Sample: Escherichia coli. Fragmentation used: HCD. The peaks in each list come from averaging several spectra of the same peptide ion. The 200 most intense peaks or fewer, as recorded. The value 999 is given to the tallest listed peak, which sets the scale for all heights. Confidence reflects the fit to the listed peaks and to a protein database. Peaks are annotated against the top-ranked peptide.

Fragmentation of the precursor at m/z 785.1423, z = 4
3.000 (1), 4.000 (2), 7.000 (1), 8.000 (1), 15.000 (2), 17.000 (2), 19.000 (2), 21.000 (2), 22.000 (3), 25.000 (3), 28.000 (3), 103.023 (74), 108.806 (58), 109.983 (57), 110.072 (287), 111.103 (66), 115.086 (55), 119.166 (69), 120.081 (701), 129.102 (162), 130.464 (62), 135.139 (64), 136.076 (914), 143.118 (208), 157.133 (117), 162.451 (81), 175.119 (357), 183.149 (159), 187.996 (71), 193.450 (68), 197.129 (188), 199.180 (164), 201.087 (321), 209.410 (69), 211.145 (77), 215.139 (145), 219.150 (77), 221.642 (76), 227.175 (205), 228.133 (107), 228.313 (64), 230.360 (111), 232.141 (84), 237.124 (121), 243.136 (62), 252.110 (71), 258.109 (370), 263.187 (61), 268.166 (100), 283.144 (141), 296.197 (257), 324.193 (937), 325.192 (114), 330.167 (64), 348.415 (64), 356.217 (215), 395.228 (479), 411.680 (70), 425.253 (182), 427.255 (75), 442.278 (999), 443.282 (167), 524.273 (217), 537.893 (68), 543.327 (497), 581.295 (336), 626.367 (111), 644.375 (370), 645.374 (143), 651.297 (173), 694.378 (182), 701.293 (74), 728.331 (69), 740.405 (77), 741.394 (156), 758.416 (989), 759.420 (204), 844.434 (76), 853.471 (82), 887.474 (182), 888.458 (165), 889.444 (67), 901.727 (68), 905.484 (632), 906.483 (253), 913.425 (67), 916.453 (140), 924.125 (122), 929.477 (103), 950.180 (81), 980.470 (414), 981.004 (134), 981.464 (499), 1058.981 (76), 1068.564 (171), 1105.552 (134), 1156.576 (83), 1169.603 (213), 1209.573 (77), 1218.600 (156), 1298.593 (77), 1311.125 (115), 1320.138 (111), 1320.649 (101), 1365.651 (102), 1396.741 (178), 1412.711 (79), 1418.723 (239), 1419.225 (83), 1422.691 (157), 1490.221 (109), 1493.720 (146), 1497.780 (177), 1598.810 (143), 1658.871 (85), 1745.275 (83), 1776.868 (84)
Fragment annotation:
442.278 → y(4)
758.416 → y(7)
136.076 → imm(Y)
120.081 → imm(F)
905.484 → y(8)
543.327 → y(5)
258.109 → int(AEG)
644.375 → y(6)
175.119 → y(1)
201.087 → int(AE)
110.072 → imm(H)
906.483 → y(8) 13C
1169.603 → y(10)
143.118 → a(2)
759.420 → y(7) 13C
197.129 → int(LT-H2O)
887.474 → y(8)-H2O
425.253 → y(4)-NH3
1396.741 → y(13)
1497.780 → y(14)
1068.564 → y(9)
443.282 → y(4) 13C
888.458 → y(8)-NH3
183.149 → int(PL-CO)
741.394 → y(7)-NH3
215.139 → int(LT)
645.374 → y(6) 13C
1598.810 → y(15)
916.453 → y(17)-H2O^2
626.367 → y(6)-H2O
228.133 → int(GGL)
268.166 → int(PLG)
232.141 → y(2)
853.471 → b(9)
211.145 → int(PL)
740.405 → y(7)-H2O
221.642 → y(4)^2
252.110 → int(HN)
Proposed sequence: VAEGIAAIQC[+57.0215]GAFHNTTGGLTYFNTTPLGR (fairly confident)
Mods: carbamidomethylation on C10 | Formula: C138H213N39O43S | Calculated monoisotopic mass: 3136.5400 Da | Matched intensity: 53% | Cleavages seen: 13 of 29 | Protein match: Argininosuccinate synthase (argG, P0A6E4) | Location: 78-107 | Taxon: Escherichia coli